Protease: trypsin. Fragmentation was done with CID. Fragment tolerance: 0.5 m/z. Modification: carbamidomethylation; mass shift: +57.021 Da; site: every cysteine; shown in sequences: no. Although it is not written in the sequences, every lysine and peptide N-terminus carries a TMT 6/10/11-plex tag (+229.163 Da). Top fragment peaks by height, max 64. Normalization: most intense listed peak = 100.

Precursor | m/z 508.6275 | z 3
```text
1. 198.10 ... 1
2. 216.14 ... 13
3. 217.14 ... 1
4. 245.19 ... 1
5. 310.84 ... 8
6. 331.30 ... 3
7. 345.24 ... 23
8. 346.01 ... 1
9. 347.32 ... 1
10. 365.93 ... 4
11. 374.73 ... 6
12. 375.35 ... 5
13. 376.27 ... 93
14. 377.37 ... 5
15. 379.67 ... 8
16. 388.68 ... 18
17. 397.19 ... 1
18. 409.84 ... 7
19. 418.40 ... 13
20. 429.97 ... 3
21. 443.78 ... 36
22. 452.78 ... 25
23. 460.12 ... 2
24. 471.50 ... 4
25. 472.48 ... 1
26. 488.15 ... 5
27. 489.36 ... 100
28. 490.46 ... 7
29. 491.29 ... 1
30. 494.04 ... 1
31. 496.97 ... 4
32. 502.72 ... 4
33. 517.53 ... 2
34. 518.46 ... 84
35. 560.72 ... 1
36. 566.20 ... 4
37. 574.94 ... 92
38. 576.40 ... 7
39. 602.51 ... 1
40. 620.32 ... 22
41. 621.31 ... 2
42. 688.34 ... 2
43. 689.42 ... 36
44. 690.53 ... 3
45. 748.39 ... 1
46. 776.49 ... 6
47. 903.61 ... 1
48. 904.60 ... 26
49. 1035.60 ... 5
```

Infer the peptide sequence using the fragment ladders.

The 3+ precursor at m/z 508.6275 corresponds to a neutral mass of 1522.861 Da.

y ions read from the C-terminal end; the starting point is water plus a proton (19.018):
y1 376.27: +357.25 = K(+229.16)
y2 489.36: +113.09 = L/I
y3 620.32: +130.96 = M
Gap from the last y ion to MH+: 903.55 = a stretch of undetermined residues

Take a proton (1.007) as the start and read the b series from the N-terminus:
b? 576.40: +575.39 = a gap consistent with C(+57.02) + W, after taking off the terminal +229.16
b? 689.42: +113.02 = L/I
b? 776.49: +87.07 = S
b? 904.60: +128.11 = Q
b? 1035.60: +131.00 = M
Last b -> MH+ - H2O (whole peptide): 470.26 = a gap consistent with K(+229.16) + L/I

Putting the steps together: [gap 575.39]LSQMLK. This is not a full sequence. Any L could be I.

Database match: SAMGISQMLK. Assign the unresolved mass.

[TMT6plex]-SAMG accounts for the 575.39 gap (calc. 575.294).
Calculated mass 1522.862 Da; observed 1522.861 Da.

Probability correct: 99%
Peak identities: y1+ (376.27); y2+ (489.36); y3+ (620.32); y3++ (310.84); y4++ (374.73); y5++ (418.40); b4+ (576.40); b5+ (689.42); b5++ (345.24); b6+ (776.49); b6++ (388.68); b7+ (904.60); b7++ (452.78); b8+ (1035.60); b8++ (518.46); b9++ (574.94); y2-H2O+ (471.50); b6-H2O++ (379.67); b7-H2O++ (443.78); y1+ iso1 (377.37); y2-H2O+ iso1 (472.48); y2+ iso1 (490.46); y3+ iso1 (621.31); b5+ iso1 (690.53)